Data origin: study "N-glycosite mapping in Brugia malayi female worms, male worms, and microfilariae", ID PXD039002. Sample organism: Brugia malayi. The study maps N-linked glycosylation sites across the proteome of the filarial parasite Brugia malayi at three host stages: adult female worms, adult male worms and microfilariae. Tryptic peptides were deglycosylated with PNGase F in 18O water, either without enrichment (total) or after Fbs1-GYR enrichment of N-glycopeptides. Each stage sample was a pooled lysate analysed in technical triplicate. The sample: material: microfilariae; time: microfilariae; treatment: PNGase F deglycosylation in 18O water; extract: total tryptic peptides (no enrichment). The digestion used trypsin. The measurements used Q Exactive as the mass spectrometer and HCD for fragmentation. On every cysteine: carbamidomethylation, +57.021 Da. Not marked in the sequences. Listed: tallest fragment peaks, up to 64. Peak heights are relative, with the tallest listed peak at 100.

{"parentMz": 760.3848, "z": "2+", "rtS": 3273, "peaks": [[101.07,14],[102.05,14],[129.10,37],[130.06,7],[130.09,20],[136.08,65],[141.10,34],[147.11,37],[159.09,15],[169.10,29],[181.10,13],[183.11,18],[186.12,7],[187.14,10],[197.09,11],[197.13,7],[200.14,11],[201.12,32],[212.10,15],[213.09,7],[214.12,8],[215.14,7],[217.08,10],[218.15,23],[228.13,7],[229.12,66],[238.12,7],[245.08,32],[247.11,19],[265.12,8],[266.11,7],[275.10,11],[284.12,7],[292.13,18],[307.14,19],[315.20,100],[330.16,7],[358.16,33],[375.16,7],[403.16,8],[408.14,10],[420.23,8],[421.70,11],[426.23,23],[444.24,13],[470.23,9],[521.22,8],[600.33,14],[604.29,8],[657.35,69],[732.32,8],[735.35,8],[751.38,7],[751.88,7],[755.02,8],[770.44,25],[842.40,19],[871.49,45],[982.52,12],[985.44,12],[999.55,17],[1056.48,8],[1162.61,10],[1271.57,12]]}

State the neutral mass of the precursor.
That works out to 1518.755 Da: (m/z − 1.00728) × 2.

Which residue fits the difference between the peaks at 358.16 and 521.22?
Gap: 163.06 | Match: tyrosine (Y) | Residue mass: 163.06

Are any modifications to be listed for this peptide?
Modifications to report: none.

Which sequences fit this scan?
IDEYQTIGGVEPAK (very strong, 99%)

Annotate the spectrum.
m/z 101.07: imm Q
m/z 102.05: imm E
m/z 129.10: y1-H2O
m/z 130.09: y1-NH3
m/z 136.08: imm Y
m/z 141.10: internal PA-CO
m/z 147.11: y1
m/z 169.10: internal PA
m/z 187.14: internal TI-CO
m/z 197.13: internal TI-H2O
m/z 200.14: y2-H2O
m/z 201.12: a2
m/z 214.12: internal GGV
m/z 215.14: internal TI
m/z 217.08: internal DE-CO
m/z 218.15: y2
m/z 228.13: internal IGG
m/z 229.12: b2
m/z 245.08: internal DE
m/z 292.13: internal YQ
m/z 315.20: y3
m/z 330.16: a3
m/z 358.16: b3
m/z 408.14: internal DEY
m/z 426.23: y4-H2O
m/z 444.24: y4
m/z 521.22: b4
m/z 600.33: y6
m/z 657.35: y7
m/z 732.32: b6-H2O
m/z 751.38: p-H2O^2
m/z 751.88: p-H2O^2 iso1
m/z 770.44: y8
m/z 871.49: y9
m/z 982.52: y10-NH3
m/z 999.55: y10
m/z 1162.61: y11

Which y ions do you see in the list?
y1, y2, y3, y4, y6, y7, y8, y9, y10 and y11.